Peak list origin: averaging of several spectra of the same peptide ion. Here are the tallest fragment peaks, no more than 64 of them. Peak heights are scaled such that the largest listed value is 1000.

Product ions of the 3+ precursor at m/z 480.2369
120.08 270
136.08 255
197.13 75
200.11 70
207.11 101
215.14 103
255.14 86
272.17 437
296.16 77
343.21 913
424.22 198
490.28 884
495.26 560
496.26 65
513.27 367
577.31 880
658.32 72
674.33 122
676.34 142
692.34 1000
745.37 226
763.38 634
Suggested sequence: EIAQAYADSFAPR [99%]
Modified residues: none | Explained intensity: 96% | Bonds covered: 7 of 12 | Order not fixed by the main ion series: E1-A5, P12-R13
Explained peaks:
m/z 120.08: Imm-F
m/z 136.08: Imm-Y
m/z 215.14: a2
m/z 272.17: y2
m/z 296.16: b3-H2O
m/z 343.21: y3
m/z 424.22: b4-H2O
m/z 490.28: y4
m/z 495.26: b5-H2O
m/z 496.26: b5-H2O+i
m/z 513.27: b5
m/z 577.31: y5
m/z 658.32: b6-H2O
m/z 674.33: y6-H2O
m/z 676.34: b6
m/z 692.34: y6
m/z 745.37: y7-H2O
m/z 763.38: y7

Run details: The analysed material came from Zea mays. Fragmentation was done with CID.